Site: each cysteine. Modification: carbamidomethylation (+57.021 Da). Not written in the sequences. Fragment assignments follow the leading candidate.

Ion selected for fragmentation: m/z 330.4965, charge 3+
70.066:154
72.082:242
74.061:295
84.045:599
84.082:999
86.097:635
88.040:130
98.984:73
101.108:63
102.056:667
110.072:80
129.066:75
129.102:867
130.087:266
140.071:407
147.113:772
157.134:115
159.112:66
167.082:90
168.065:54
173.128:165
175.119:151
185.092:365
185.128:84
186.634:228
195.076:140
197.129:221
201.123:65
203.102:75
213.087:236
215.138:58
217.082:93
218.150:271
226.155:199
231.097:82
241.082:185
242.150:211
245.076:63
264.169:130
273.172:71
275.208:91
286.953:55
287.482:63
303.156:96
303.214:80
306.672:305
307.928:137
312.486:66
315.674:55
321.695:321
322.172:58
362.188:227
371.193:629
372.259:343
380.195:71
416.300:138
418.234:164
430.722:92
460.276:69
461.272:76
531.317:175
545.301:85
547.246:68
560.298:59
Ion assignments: [(147.113, "y1"), (74.061, "y1++"), (275.208, "y2"), (372.259, "y3"), (186.634, "y3++"), (315.674, "y5++"), (380.195, "y6++"), (430.722, "y7++"), (287.482, "y7+++"), (231.097, "b2"), (129.102, "y1-H2O"), (130.087, "y1-NH3"), (242.150, "y4-H2O++"), (306.672, "y5-H2O++"), (371.193, "y6-H2O++"), (213.087, "b2-H2O"), (102.056, "a1"), (203.102, "a2"), (70.066, "immonium P"), (84.045, "immonium E-H2O"), (84.082, "immonium K-NH3"), (101.108, "immonium K")]
Proposed sequence: ETEEEPKK
Confidence in the match: probable
Modifications: none
Calculated mass: 988.4713 Da
Error: -3.7 ppm
Bonds covered: 6 of 7
Order not shown by the fragments: none

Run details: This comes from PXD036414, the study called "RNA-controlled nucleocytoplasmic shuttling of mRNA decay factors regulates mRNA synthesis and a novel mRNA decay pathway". The analysed material came from Saccharomyces cerevisiae. The study asks how nucleocytoplasmic shuttling of the yeast mRNA decay factor Xrn1, imported by the karyopherin Kap120 through two nuclear localization sequences, controls mRNA synthesis and decay. Proteomics runs profile the interactome of FLAG-tagged Xrn1 purified from yeast. Cleaved with trypsin. Tandem mass spectra were obtained on Q Exactive by means of HCD fragmentation.